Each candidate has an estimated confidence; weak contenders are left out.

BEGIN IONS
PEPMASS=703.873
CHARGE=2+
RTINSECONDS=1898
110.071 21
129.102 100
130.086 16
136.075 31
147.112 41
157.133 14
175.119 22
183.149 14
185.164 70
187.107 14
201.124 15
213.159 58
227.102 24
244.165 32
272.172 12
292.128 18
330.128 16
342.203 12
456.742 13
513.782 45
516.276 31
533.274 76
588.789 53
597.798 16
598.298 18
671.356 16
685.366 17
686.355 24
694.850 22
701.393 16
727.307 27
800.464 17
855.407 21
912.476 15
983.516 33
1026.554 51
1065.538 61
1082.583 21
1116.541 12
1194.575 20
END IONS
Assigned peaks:
* 129.10 = y1-H2O
* 130.09 = y1-NH3
* 147.11 = y1
* 185.16 = a2
* 213.16 = b2
* 227.10 = int EP
* 342.20 = b3
* 533.27 = y9++
* 588.79 = y10-H2O++
* 597.80 = y10++
* 598.30 = y10++ isotope
* 727.31 = y6
* 855.41 = y7
* 1065.54 = y9
* 1194.58 = y10
Rank 1: LVEPLKSTC(+57.02)TMK
Assignment confidence: probable
Other candidates: nothing close
Modifications: carbamidomethylation on C9 | Chemical formula: C60H107N15O19S2 | Calculated mass: 1405.7309 Da | Matched intensity: 53% | Bonds covered: 5 of 11 | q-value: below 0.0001 | Protein: TATA-binding protein interacting (TIP20) domain-containing protein (A0A7M7G789) | Location: 1148-1159 | Protein's organism: Nasonia vitripennis | Order taken from the database: L1-V2, P4-L5, S7-M11
Probable second peptide in the scan: KPLTSQAADAVPEVGKPQGSK [z=3] - y5 516.28, y7 701.39, y8 800.46, b9 912.48, b10 983.52, y10 1026.55, b11 1082.58

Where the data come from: The specimen is from Nasonia vitripennis. The proteins had been digested by trypsin. The instrument was Q Exactive HF.